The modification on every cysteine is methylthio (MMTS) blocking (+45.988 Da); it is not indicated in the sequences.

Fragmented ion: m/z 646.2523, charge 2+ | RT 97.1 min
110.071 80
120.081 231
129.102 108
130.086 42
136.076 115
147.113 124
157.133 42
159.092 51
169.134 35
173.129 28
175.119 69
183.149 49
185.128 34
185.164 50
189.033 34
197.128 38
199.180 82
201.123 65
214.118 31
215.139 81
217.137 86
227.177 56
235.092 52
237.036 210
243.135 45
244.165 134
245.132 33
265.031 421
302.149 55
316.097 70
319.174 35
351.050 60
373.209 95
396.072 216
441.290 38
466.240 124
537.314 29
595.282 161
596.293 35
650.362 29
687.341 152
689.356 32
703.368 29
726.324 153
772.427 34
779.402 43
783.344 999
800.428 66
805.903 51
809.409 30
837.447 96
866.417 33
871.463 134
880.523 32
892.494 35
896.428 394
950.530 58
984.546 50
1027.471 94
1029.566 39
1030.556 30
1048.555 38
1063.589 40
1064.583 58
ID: DCMLGMEFSGR - confident
Error: +2.7 ppm; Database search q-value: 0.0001; Precursor neutral mass: 1290.490 Da
Ions assigned: y7+ (783.344), b2+ (265.031), y8+ (896.428), F immonium (120.081), b3+ (396.072), a2+ (237.036), y5+ (595.282), y6+ (726.324), y4+ (466.240), y9+ (1027.471), internal ML-CO (217.137), y1+ (175.119), y3-NH3+ (302.149), y3+ (319.174), internal ML (245.132)

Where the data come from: Taxonomy: Rattus norvegicus. Recorded for this sample: strain: BXH6 recombinant inbred; material: liver; genotype: Tuft1 nonsense mutant. The sample was digested using trypsin. Setup: Orbitrap Exploris 480, HCD.